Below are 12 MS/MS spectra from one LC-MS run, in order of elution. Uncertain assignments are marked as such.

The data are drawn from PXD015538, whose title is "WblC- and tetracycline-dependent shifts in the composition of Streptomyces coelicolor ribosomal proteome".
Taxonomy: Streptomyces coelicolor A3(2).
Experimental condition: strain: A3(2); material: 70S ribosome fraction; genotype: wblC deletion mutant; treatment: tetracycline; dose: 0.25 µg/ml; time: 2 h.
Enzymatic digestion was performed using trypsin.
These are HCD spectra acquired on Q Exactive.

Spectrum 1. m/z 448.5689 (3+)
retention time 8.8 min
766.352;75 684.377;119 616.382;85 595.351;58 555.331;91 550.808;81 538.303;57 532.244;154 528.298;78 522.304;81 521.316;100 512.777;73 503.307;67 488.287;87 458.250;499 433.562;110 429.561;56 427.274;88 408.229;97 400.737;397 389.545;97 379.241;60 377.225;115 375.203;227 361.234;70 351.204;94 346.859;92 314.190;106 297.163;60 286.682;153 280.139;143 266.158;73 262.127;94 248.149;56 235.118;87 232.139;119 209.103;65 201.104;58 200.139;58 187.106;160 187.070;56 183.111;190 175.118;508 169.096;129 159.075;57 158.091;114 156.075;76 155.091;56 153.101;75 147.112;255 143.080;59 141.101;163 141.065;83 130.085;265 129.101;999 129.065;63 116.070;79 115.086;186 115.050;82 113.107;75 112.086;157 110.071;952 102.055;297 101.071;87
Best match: GGEK(cam)DVEQIRR
Conf.: low
Alternative assignments: (cam)-GGEKDVEQIRR (very low)
The doubt is over which residue is modified.
Labelled peaks under the best match: 175.118 y(1) +R; 286.682 y(4) 2+ +QIR; 351.204 y(5) 2+ +E; 400.737 y(6) 2+ +V; 458.250 y(7) 2+ +D; 550.808 y(8) 2+ +K(cam); 429.561 y(10) 3+ +GE; 115.050 b(2) +GG; 158.091 y(1)-NH3; 314.190 y(2)-NH3; 427.274 y(3)-NH3; 555.331 y(4)-NH3; 684.377 y(5)-NH3; 101.071 imm(Q); 102.055 imm(E); 112.086 imm(R-NH3)

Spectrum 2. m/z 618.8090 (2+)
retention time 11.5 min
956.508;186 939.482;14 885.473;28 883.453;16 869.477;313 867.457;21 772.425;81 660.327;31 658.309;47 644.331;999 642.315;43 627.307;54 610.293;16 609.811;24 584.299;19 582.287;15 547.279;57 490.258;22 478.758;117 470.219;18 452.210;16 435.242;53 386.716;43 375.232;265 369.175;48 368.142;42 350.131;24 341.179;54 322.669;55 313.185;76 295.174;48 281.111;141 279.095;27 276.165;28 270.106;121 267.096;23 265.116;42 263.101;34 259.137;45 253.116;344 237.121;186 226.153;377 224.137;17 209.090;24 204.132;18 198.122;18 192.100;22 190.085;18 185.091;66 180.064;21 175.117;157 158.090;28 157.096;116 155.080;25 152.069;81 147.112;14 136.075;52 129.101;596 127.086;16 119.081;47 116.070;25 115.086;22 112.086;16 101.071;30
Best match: no confident match

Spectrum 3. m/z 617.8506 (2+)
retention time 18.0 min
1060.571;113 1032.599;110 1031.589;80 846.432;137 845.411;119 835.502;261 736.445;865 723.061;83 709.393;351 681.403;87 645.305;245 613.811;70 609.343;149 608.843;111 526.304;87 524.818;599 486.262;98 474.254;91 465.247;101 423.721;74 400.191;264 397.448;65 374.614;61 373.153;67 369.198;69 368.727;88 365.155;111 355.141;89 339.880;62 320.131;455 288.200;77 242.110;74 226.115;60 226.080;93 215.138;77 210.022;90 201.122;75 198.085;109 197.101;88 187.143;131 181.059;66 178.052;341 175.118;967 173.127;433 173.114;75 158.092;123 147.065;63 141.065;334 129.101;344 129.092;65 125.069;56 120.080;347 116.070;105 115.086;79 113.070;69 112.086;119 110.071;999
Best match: E(cam)GRVPLHTLR
Conf.: very low
Alternative assignments: (cam)-EGRVPLHTLR (very low)
The doubt is over which residue is modified.
Labelled peaks under the best match: 175.118 y(1) +R; 288.200 y(2) +L; 526.304 y(4) +HT; 736.445 y(6) +PL; 368.727 y(6) 2+; 835.502 y(7) +V; 524.818 y(9) 2+ +GR; 400.191 b(3) +E(cam)GR; 709.393 b(6) +VPL; 474.254 b(8) 2+ +HT; 1060.571 b(9) +L; 158.092 y(1)-NH3; 1031.589 y(9)-NH3; 226.080 b(2)-H2O; 465.247 b(8)-H2O 2+; 681.403 a(6); 608.843 precursor-H2O 2+; 609.343 precursor-NH3 2+; 187.143 internal-TL-CO; 215.138 internal-TL; 110.071 imm(H); 112.086 imm(R-NH3)

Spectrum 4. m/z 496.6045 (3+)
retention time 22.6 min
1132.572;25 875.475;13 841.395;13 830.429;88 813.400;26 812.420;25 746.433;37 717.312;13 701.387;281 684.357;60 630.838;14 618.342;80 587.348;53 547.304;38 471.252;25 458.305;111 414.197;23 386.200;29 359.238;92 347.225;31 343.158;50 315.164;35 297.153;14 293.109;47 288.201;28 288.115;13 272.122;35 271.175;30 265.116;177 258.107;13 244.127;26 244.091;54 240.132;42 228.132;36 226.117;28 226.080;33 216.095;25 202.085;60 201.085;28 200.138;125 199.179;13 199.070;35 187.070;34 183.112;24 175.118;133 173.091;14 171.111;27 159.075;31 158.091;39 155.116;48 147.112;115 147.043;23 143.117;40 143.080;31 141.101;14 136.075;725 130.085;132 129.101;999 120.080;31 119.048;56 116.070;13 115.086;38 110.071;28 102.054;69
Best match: (cam)-VAKDAAEKAAESLK
Conf.: moderate
Alternative assignments: nothing close
Labelled peaks: 147.112 y(1) +K; 347.225 y(3) +SL; 547.304 y(5) +AE; 618.342 y(6) +A; 746.433 y(7) +K; 875.475 y(8) +E; 1132.572 y(11) +DAA; 630.838 y(12) 2+ +K; 228.132 b(2) +(cam)-VA; 471.252 b(4) +KD; 130.085 y(1)-NH3; 129.101 a(1); 200.138 a(2); 258.107 internal-DAA; 271.175 internal-KAA; 272.122 internal-AAE; 288.115 internal-AES; 315.164 internal-AKD; 386.200 internal-AKDA; 102.054 imm(E)

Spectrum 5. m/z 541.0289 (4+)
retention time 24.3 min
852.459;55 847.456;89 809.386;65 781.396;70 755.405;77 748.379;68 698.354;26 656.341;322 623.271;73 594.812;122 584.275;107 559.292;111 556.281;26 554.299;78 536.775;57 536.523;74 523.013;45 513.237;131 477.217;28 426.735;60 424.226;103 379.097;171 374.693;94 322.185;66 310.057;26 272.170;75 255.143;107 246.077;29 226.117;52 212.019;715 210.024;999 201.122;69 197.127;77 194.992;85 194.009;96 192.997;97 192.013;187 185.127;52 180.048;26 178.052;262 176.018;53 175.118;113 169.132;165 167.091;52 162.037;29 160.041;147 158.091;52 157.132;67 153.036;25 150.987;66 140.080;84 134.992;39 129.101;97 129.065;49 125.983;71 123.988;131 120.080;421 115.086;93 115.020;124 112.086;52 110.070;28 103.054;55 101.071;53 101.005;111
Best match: QGSTRAPQFAGGGVVH(cam)GPQPR
Conf.: low
Alternative assignments: nothing close
Labelled peaks: 175.118 y(1) +R; 272.170 y(2) +P; 554.299 y(5) +GPQ; 748.379 y(6) +H(cam); 374.693 y(6) 2+; 847.456 y(7) +V; 424.226 y(7) 2+; 559.292 y(11) 2+; 594.812 y(12) 2+ +A; 698.354 b(7); 255.143 y(2)-NH3; 513.237 b(5)-NH3; 584.275 b(6)-NH3; 809.386 b(8)-NH3; 101.071 a(1); 158.091 a(2); 536.523 precursor-H2O 4+; 536.775 precursor-NH3 4+; 477.217 internal-H(cam)GPQ; 110.070 imm(H); 112.086 imm(R-NH3); 120.080 imm(F)

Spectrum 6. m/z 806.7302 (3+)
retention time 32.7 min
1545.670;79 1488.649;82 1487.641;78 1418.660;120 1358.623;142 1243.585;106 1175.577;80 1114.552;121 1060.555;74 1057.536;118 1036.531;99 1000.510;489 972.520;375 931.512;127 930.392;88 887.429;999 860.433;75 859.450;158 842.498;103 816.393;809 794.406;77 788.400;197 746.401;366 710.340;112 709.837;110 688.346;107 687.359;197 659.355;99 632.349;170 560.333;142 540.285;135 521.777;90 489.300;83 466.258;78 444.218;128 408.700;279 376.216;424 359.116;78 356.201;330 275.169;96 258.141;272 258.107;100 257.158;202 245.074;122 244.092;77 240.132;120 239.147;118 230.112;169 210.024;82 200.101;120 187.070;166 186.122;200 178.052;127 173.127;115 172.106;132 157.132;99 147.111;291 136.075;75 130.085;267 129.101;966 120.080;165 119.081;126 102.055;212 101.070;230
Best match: (cam)-AARPSFEAIGGEDEGKGEAITQK
Conf.: moderate
Alternative assignments: nothing close
Labelled peaks: 147.111 y(1) +K; 275.169 y(2) +Q; 376.216 y(3) +T; 489.300 y(4) +I; 560.333 y(5) +A; 746.401 y(7) +GE; 931.512 y(9) +GK; 466.258 y(9) 2+; 1060.555 y(10) +E; 1175.577 y(11) +D; 1418.660 y(14) +GGE; 709.837 y(14) 2+; 200.101 b(2) +(cam)-AA; 356.201 b(3) +R; 540.285 b(5) +PS; 687.359 b(6) +F; 816.393 b(7) +E; 408.700 b(7) 2+; 887.429 b(8) +A; 444.218 b(8) 2+; 1000.510 b(9) +I; 1057.536 b(10) +G; 1114.552 b(11) +G; 1243.585 b(12) +E; 1358.623 b(13) +D; 129.101 y(1)-H2O; 130.085 y(1)-NH3; 257.158 y(2)-H2O; 258.141 y(2)-NH3; 521.777 y(10)-H2O 2+; 101.070 a(1); 172.106 a(2); 659.355 a(6); 788.400 a(7); 972.520 a(9); 186.122 internal-GK; 187.070 internal-GE; 230.112 internal-TQ; 244.092 internal-GGE; 245.074 internal-ED; 258.107 internal-GEA; 359.116 internal-GGED; 102.055 imm(E); 120.080 imm(F); 710.340 y(14) 2+ 13C

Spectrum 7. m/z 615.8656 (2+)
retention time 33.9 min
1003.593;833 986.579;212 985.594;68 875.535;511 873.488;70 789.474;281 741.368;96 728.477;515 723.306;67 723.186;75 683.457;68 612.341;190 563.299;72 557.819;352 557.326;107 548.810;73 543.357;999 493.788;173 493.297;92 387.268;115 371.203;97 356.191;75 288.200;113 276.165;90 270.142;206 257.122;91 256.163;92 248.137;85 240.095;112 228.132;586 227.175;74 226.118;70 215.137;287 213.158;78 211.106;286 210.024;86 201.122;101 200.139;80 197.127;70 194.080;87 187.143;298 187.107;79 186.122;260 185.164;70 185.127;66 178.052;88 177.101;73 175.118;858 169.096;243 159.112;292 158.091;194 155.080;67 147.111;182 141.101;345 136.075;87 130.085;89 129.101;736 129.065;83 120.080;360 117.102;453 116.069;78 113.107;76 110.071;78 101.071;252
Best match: VQQFK(cam)GVVIR
Conf.: moderate
Alternative assignments: nothing close
Labelled peaks: 175.118 y(1) +R; 288.200 y(2) +I; 387.268 y(3) +V; 543.357 y(5) +GV; 728.477 y(6) +K(cam); 875.535 y(7) +F; 1003.593 y(8) +Q; 228.132 b(2) +VQ; 356.191 b(3) +Q; 158.091 y(1)-NH3; 986.579 y(8)-NH3; 493.788 y(8)-NH3 2+; 557.819 y(9)-NH3 2+; 211.106 b(2)-NH3; 200.139 a(2); 185.164 internal-VI-CO; 213.158 internal-VI; 256.163 internal-GVV; 257.122 internal-QQ; 101.071 imm(Q); 120.080 imm(F)

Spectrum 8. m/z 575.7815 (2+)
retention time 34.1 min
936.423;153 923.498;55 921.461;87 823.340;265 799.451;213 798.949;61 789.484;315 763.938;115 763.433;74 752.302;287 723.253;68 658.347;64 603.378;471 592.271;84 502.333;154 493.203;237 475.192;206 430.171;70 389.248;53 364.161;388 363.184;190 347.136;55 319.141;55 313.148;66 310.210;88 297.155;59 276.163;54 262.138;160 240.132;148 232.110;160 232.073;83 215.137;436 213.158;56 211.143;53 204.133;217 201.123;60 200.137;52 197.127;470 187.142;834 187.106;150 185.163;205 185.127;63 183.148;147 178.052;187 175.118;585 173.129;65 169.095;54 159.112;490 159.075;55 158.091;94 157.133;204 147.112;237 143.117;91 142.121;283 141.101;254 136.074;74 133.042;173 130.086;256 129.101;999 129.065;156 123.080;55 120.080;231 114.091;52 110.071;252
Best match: ITLAC(cam)VEC(cam)K(cam)
Conf.: moderate
Alternative assignments: nothing close
Labelled peaks: 204.133 y(1) +K(cam); 364.161 y(2) +C(cam); 493.203 y(3) +E; 592.271 y(4) +V; 752.302 y(5) +C(cam); 823.340 y(6) +A; 936.423 y(7) +L; 215.137 b(2) +IT; 658.347 b(6); 187.106 y(1)-NH3; 347.136 y(2)-NH3; 475.192 y(3)-H2O; 197.127 b(2)-H2O; 310.210 b(3)-H2O; 187.142 a(2); 133.042 imm(C(cam))

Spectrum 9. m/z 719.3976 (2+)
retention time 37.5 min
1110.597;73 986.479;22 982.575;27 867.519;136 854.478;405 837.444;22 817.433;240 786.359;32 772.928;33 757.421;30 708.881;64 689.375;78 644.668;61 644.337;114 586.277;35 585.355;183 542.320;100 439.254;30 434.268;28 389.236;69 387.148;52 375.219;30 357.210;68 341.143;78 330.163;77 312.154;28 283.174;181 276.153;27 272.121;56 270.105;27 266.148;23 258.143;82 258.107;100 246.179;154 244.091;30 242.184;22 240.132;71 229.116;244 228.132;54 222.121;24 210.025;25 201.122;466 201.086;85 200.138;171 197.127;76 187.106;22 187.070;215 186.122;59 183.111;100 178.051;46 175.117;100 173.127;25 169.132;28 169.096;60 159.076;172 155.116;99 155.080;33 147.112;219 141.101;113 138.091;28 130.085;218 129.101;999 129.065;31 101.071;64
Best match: DLVDGAPK(cam)PVLEK
Conf.: moderate
Alternative assignments: nothing close
Labelled peaks: 147.112 y(1) +K; 276.153 y(2) +E; 389.236 y(3) +L; 585.355 y(5) +PV; 867.519 y(7) +PK(cam); 434.268 y(7) 2+; 1110.597 y(10) +DGA; 229.116 b(2) +DL; 129.101 y(1)-H2O; 130.085 y(1)-NH3; 258.143 y(2)-H2O; 201.122 a(2); 244.091 internal-DGA; 272.121 internal-VDG; 341.143 internal-DGAP; 439.254 internal-PVLE

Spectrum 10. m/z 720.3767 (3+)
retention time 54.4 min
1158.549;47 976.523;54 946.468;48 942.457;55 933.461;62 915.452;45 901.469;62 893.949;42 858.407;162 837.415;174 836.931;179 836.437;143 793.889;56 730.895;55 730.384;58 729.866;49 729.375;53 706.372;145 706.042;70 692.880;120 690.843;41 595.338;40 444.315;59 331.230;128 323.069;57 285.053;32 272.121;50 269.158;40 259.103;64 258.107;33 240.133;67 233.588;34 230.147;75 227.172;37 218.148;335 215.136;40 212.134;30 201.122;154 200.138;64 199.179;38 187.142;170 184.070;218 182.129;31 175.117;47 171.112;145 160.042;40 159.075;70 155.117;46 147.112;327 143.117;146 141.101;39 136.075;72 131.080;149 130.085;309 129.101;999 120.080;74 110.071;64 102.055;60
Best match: (carb)-SAGTKASELRELGNEELLAK
Conf.: low
Alternative assignments: nothing close
Labelled peaks: 147.112 y(1) +K; 218.148 y(2) +A; 331.230 y(3) +L; 444.315 y(4) +L; 692.880 y(12) 2+; 836.437 y(15) 2+ +ASE; 259.103 b(3) +(carb)-SAG; 729.375 b(14) 2+; 793.889 b(15) 2+ +E; 858.407 b(16) 2+ +E; 129.101 y(1)-H2O; 130.085 y(1)-NH3; 200.138 y(2)-H2O; 201.122 y(2)-NH3; 184.070 b(2)-H2O; 102.055 imm(E); 836.931 y(15) 2+ 13C

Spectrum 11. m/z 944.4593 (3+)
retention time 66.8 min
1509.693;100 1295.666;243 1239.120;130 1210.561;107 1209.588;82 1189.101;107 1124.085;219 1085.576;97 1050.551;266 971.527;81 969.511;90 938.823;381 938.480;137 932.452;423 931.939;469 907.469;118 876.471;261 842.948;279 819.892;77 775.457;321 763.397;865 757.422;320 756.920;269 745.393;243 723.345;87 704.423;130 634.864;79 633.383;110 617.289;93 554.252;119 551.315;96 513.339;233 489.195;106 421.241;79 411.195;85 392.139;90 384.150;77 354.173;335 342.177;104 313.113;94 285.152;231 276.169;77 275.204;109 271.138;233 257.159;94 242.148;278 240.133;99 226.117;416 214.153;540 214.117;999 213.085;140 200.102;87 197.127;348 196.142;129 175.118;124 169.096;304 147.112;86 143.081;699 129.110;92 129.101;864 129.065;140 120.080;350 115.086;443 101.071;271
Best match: AAAAQ(deam)SGGALGLPQQGGQDFELPDEFKK
Conf.: moderate
Alternative assignments: AAAAQSGGALGLPQQGGQDFELPDEFKK picked at isotope +1 (very low)
Protein's organism: Streptomyces coelicolor
Labelled peaks under the best match: 147.112 y(1) +K; 275.204 y(2) +K; 551.315 y(4) +EF; 763.397 y(6) +PD; 876.471 y(7) +L; 1509.693 y(13); 931.939 y(16) 2+ +PQQ; 1209.588 y(23) 2+; 143.081 b(2) +AA; 214.117 b(3) +A; 285.152 b(4) +A; 129.101 y(1)-H2O; 745.393 y(6)-H2O; 115.086 a(2); 257.159 a(4); 242.148 internal-GAL; 354.173 internal-PQQ; 392.139 internal-DFE; 411.195 internal-PQQG; 489.195 internal-PDEF; 617.289 internal-PDEFK; 101.071 imm(Q); 120.080 imm(F)

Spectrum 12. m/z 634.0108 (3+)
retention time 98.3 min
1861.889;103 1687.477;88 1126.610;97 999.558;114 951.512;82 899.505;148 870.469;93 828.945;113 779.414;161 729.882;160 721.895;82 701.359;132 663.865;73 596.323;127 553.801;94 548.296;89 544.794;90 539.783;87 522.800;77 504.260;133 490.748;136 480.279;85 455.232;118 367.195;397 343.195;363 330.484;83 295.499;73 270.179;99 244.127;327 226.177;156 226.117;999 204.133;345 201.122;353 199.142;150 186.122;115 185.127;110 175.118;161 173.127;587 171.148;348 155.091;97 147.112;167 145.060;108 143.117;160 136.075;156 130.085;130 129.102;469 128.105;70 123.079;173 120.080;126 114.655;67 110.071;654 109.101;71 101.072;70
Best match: (carb)-TVVVAVEDRVTHALYGK
Conf.: high
Alternative assignments: nothing close
Protein's organism: Streptomyces coelicolor
Labelled peaks: 147.112 y(1) +K; 204.133 y(2) +G; 367.195 y(3) +Y; 480.279 y(4) +L; 522.800 y(9) 2+; 729.882 y(13) 2+; 779.414 y(14) 2+ +V; 828.945 y(15) 2+ +V; 145.060 b(1) +(carb)-T; 244.127 b(2) +V; 343.195 b(3) +V; 129.102 y(1)-H2O; 130.085 y(1)-NH3; 186.122 y(2)-H2O; 870.469 y(8)-H2O; 226.117 b(2)-H2O; 171.148 internal-VV-CO; 173.127 internal-VT-CO; 185.127 internal-AL; 199.142 internal-VV; 201.122 internal-VT; 270.179 internal-VVA; 110.071 imm(H); 136.075 imm(Y)